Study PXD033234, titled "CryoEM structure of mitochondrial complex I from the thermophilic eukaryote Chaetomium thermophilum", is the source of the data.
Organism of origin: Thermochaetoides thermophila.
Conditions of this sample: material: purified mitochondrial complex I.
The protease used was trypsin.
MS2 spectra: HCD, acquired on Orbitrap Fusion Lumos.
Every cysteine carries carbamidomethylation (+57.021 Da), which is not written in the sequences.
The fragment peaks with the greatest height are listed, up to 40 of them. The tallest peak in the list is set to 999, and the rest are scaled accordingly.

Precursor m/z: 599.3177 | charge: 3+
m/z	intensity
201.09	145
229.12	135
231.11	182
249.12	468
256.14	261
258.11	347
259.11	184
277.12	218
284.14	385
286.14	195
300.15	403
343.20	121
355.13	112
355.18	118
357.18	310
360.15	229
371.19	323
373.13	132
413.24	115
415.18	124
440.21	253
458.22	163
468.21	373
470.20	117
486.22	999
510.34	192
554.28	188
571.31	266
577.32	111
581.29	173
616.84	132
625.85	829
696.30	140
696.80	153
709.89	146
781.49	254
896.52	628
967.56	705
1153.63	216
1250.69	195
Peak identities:
* 510.34 = y4
* 781.49 = y7
* 896.52 = y8
* 967.56 = y9
* 1153.63 = y10
* 577.32 = y10++
* 1250.69 = y11
* 625.85 = y11++
* 709.89 = y13++
* 277.12 = b2
* 616.84 = y11-H2O++
* 259.11 = b2-H2O
* 360.15 = b3-H2O
* 249.12 = a2
* 256.14 = int PW-CO
* 284.14 = int PW
* 355.18 = int APW
* 470.20 = int PWAN[Deamidated]
Suggested sequence: EFTPAPWAN[Deamidated]GTIHLLK (99%)
Modifications: deamidation on N9
Elemental formula: C85H126N20O23
Calculated mass: 1794.9305 Da
Mass error: +0.4 ppm
Cleavages seen: 8 of 15
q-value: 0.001
Protein: ABC1 atypical kinase-like domain-containing protein (CTHT_0067700, G0SGV4)
Position in protein: 169-184
Observed mass: 1794.931 Da
Residues the ladder does not order: E1-F2, P4-A5, G10-I12, H13-K16